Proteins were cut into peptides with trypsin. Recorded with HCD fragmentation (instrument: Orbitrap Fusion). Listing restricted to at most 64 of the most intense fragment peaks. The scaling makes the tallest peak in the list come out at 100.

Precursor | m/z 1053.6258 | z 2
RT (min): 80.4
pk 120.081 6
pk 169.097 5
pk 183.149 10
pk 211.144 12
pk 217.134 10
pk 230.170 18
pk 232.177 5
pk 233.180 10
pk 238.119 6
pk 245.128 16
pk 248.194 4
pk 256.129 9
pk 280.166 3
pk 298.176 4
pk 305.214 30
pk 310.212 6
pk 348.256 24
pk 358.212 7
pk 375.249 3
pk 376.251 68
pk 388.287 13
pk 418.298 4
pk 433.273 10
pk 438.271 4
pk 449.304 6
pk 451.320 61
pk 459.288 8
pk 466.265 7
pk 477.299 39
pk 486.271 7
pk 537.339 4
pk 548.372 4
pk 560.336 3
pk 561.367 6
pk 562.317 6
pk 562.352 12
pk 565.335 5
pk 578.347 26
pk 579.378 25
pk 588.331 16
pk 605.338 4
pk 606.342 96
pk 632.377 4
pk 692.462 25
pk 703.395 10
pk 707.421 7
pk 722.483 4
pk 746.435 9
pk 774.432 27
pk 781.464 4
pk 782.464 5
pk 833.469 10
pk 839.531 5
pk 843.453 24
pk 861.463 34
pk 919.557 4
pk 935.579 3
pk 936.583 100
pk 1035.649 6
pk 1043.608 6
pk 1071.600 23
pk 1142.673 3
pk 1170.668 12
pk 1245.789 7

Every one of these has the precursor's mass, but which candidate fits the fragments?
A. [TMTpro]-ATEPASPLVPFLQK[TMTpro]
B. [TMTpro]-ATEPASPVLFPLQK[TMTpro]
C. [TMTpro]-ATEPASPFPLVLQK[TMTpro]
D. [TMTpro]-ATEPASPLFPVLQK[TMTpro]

[TMTpro]-ATEPASPLVPFLQK[TMTpro], labeled A.

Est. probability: 99%
Interpreted peaks:
- y5, 936.583
- b3, 606.342
- b1, 376.251
- y1, 451.320
- b2, 477.299
- b6, 861.463
- tag ion, 305.214
- b5, 774.432
- a3, 578.347
- y3, 692.462
- y2, 579.378
- b6-H2O, 843.453
- a1, 348.256
- b8, 1071.600
- internal-PF, 245.128
- b3-H2O, 588.331
- y2-NH3, 562.352
- internal-PL, 211.144
- b9, 1170.668
- b4, 703.395
- a6, 833.469
- internal-PF-CO, 217.134
- internal-PL-CO, 183.149
- internal-PAS, 256.129
- a5, 746.435
- b2-H2O, 459.288
- internal-PFL, 358.212
- internal-PFLQ, 486.271
- y8, 1245.789
- internal-PASPL, 466.265
- internal-PLV, 310.212
- y2-H2O, 561.367
- a2, 449.304
- internal-PAS-H2O, 238.119
- a8, 1043.608
- y6, 1035.649
- immonium F, 120.081
- y4, 839.531
- internal-PASPLV, 565.335
- internal-PA, 169.097
- y5-NH3, 919.557
- internal-SPL, 298.176
- a9, 1142.673
- internal-SPL-H2O, 280.166